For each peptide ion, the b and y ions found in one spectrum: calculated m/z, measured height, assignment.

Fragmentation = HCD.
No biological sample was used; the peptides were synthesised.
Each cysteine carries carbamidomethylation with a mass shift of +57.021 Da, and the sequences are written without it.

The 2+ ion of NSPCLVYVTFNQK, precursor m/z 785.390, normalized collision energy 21
147.113	1	y1
202.082	5	b2
275.171	1	y2
299.135	1	b3
389.214	3	y3
459.166	1	b4
536.283	3	y4
572.250	3	b5
636.326	1	y10^2
637.330	9	y5
671.318	7	b6
684.853	100	y11^2
728.369	5	y12^2
736.399	6	y6
834.381	2	b7
899.462	19	y7
933.450	2	b8
998.531	8	y8
1034.498	1	b9
1111.615	3	y9
1181.566	1	b10
1271.645	2	y10
1368.698	7	y11
1423.667	1	b12

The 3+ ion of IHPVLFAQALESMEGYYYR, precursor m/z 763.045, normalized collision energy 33
175.119	57	y1
251.150	45	b2
338.182	11	y2
389.734	34	b7^2
453.763	12	b8^2
489.282	36	b9^2
501.246	15	y3
560.355	15	b5
664.309	10	y4
707.424	46	b6
721.330	100	y5
778.461	35	b7
850.373	73	y6
906.520	40	b8
977.557	64	b9
981.413	13	y7
1068.446	65	y8
1197.488	55	y9

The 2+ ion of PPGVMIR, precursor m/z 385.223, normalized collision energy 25
175.119	6	y1
195.113	3	b2
288.203	1	y2
336.697	100	y6^2
351.203	1	b4
419.243	4	y3
482.243	1	b5
518.312	3	y4
575.333	25	y5
595.327	2	b6
672.386	84	y6

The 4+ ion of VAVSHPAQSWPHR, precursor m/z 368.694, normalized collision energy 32
156.593	1	y2^2
171.113	11	b2
175.119	32	y1
205.119	15	y3^2
298.159	1	y4^2
312.178	18	y2
409.231	100	y3
433.219	1	b12^3
489.749	5	y8^2
558.278	1	y9^2
595.310	8	y4
601.794	1	y10^2
682.342	12	y5
810.401	6	y6
881.438	8	y7
978.490	23	y8

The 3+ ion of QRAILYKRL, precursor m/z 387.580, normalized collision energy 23
132.102	14	y1
208.653	5	y3^2
235.148	11	b4^2
288.203	8	y2
290.184	19	y4^2
291.690	6	b5^2
346.726	21	y5^2
356.204	23	b3
416.298	50	y3
469.288	92	b4
515.319	12	b8^2
579.361	100	y4
582.372	44	b5
692.445	29	y5
745.436	5	b6

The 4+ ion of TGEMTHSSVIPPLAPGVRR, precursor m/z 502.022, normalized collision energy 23
159.076	6	b2
175.119	1	y1
288.119	2	b3
292.685	2	y5^2
321.535	42	y9^3
329.137	1	b6^2
359.229	2	y10^3
372.653	1	b7^2
416.169	1	b8^2
419.159	1	b4
433.272	20	y8^2
465.703	5	b9^2
481.798	100	y9^2
495.960	2	y14^3
522.245	4	b10^2
529.642	2	y15^3
538.340	6	y10^2
570.771	1	b11^2
573.323	12	y16^3
584.363	1	y5
587.875	3	y11^2
610.989	2	b18^3
616.337	20	y17^3
631.391	3	y12^2
635.344	26	y18^3
674.907	4	y13^2
831.330	2	b8
930.399	20	b9
1043.483	11	b10

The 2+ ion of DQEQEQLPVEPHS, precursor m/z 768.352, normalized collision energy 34
106.050	2	y1
243.109	27	y2
244.093	47	b2
333.166	2	y6^2
340.162	100	y3
373.135	22	b3
469.204	15	y4
501.194	10	b4
568.273	3	y5
630.237	11	b5
665.325	95	y6
758.295	4	b6
778.409	16	y7
871.379	6	b7
906.468	5	y8
1035.510	8	y9
1163.569	2	y10
1292.612	3	y11

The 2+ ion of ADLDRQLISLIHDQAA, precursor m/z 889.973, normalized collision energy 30
289.151	4	y3
404.178	3	y4
506.775	5	b9^2
541.237	80	y5
563.317	3	b10^2
571.283	4	b5
654.321	15	y6
682.886	13	y12^2
688.388	30	b12^2
699.342	4	b6
745.902	82	b13^2
767.405	5	y7
796.941	26	y14^2
809.931	100	b14^2
812.426	15	b7
845.450	71	b15^2
854.437	30	y8
854.455	30	y15^2
925.510	32	b8
967.521	6	y9
1012.542	16	b9
1125.626	44	b10
1238.710	93	b11
1375.769	10	b12
1490.796	4	b13

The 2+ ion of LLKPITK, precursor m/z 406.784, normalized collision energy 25
147.113	48	y1
227.175	35	b2
248.160	9	y2
293.700	15	y5^2
350.242	21	y6^2
458.297	52	y4
586.392	100	y5
699.476	31	y6

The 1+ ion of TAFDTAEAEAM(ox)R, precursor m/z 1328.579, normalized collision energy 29
175.119	40	y1
393.191	33	y3
435.187	8	b4
593.271	41	y5
607.272	12	b6
736.315	20	b7
807.352	16	b8
894.399	100	y8
936.395	20	b9
1007.432	20	b10
1009.425	6	y9

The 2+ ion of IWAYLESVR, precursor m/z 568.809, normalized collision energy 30
175.119	7	y1
274.187	1	y2
300.171	24	b2
361.219	7	y3
371.208	7	b3
490.262	7	y4
603.346	13	y5
766.409	28	y6
837.446	100	y7
1023.526	18	y8

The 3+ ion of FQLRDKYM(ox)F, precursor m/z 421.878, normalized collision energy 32
166.086	100	y1
276.134	30	b2
313.122	37	y2
389.218	31	b3
394.724	10	b6^2
494.750	67	y7^2
549.774	33	b8^2
558.779	79	y8^2
788.441	16	b6

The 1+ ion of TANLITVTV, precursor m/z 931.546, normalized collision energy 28
173.092	2	b2
219.134	8	y2
287.135	45	b3
318.202	1	y3
400.219	100	b4
419.250	2	y4
513.303	36	b5
532.334	3	y5
614.351	19	b6
713.419	11	b7
814.467	5	b8